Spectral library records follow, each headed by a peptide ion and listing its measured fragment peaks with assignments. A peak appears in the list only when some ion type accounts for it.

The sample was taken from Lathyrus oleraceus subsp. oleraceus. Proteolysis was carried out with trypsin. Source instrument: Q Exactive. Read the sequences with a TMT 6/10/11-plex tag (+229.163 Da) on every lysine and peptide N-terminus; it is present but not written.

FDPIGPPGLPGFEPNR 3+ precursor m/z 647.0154
[120.081, 921] [F immonium] [155.081, 2910] [int. GP] [175.119, 1214] [y1]
[212.103, 1131] [int. PN] [230.170, 2981] [whole tag] [252.134, 1582] [int. GPP]
[272.135, 562] [y2-NH3] [302.150, 858] [int. PGF] [309.155, 1016] [int. GPPG]
[349.243, 974] [a1] [369.187, 1919] [y3-NH3] [377.238, 1757] [b1]
[386.214, 3159] [y3] [431.193, 1150] [int. PGFE] [492.265, 10000] [b2]
[589.318, 3831] [b3] [662.325, 938] [y5] [674.407, 2983] [a4]
[702.402, 2712] [b4] [719.346, 2639] [y6] [759.423, 6748] [b5]
[799.371, 702] [y7-NH3] [816.399, 7900] [y7] [986.505, 639] [y9]
[1010.551, 900] [b8] [1083.559, 2286] [y10]
How sure: very high, 99%